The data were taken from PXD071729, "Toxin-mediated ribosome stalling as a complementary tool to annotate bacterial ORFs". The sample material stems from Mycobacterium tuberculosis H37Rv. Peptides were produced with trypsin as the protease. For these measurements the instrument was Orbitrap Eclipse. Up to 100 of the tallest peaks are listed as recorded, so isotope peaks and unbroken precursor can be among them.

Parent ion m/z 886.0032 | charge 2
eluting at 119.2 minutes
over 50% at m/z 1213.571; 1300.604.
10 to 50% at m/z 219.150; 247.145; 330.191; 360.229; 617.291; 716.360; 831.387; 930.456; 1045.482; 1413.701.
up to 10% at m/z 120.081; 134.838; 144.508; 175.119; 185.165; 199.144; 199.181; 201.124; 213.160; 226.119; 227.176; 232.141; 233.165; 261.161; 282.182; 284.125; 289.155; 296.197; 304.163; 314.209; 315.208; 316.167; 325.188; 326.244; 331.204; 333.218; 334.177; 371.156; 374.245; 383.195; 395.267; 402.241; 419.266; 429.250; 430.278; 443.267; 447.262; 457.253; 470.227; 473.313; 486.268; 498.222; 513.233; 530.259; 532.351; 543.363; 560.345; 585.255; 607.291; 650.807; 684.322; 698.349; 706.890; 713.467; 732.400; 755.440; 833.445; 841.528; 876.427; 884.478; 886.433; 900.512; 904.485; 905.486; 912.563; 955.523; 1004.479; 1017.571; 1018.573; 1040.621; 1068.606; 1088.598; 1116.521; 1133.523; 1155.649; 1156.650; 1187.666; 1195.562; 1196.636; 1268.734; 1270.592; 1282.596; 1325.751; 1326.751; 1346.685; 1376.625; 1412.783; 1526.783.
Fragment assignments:
175.12 → y1
199.14 → b2
732.40 → y8
833.45 → y9
904.49 → y10
905.49 → y10 isotope
1017.57 → y11
1018.57 → y11 isotope
1346.69 → y14
First choice: VVIIDDVLATGGTIGATR (prob. 90%)
PTMs: none; Chemical formula: C77H135N21O26; Mass error: +1.8 ppm; Share of listed intensity explained: 4%; Cleavages seen: 7 of 17; Protein's organism: Mycobacterium tuberculosis; Precursor neutral mass: 1769.992 Da
Apparently also in the isolation window: VFISGIDQAQAVLVVGR/2 at m/z 886.51, with y2 232.14, b2 247.15, b3 360.23, y4 430.28, b4 447.26, y5 543.36, y7 713.47, y8 841.53, y9 912.56, y10 1040.62, y11 1155.65, y12 1268.73, y13 1325.75, y14 1412.78